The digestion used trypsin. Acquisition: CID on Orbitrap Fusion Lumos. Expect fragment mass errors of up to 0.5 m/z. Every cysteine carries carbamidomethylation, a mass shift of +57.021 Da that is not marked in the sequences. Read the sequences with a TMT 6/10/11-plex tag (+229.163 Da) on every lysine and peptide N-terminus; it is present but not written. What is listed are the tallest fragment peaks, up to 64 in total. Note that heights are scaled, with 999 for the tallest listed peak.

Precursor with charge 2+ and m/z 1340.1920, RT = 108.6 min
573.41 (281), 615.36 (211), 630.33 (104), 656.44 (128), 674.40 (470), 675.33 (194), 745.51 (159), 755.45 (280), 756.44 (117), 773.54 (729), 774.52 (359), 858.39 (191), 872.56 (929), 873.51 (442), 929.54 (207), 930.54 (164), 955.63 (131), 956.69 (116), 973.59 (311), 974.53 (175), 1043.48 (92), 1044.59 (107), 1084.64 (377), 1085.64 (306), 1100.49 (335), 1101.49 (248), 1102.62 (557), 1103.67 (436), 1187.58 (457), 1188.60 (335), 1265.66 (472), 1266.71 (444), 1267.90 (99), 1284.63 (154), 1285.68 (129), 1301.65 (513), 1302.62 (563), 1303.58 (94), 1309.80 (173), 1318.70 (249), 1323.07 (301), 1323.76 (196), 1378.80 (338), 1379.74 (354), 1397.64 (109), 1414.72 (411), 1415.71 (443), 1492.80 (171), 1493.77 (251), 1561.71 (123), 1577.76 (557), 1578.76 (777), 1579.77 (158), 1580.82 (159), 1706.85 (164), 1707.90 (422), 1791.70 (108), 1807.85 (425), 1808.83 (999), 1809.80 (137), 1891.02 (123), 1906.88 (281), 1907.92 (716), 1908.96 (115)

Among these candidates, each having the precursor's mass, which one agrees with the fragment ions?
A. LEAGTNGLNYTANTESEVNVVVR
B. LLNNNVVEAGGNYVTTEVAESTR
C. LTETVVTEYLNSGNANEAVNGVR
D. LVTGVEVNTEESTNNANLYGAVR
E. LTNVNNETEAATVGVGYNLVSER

C.

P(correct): 99%
Peak identities:
615.36	y6
858.39	y8
929.54	y9
1043.48	y10
1100.49	y11
1187.58	y12
1301.65	y13
1414.72	y14
1577.76	y15
1706.85	y16
1807.85	y17
1906.88	y18
573.41	b3
674.40	b4
773.54	b5
872.56	b6
973.59	b7
1102.62	b8
1265.66	b9
1378.80	b10
1492.80	b11
1284.63	y13-NH3
1397.64	y14-NH3
656.44	b4-H2O
755.45	b5-H2O
955.63	b7-H2O
1084.64	b8-H2O
745.51	a5
675.33	b4 13C
756.44	b5-H2O 13C
774.52	b5 13C
873.51	b6 13C
974.53	b7 13C
1085.64	b8-H2O 13C
1101.49	y11 13C
1103.67	b8 13C
1188.60	y12 13C
1266.71	b9 13C
1285.68	y13-NH3 13C
1379.74	b10 13C
1415.71	y14 13C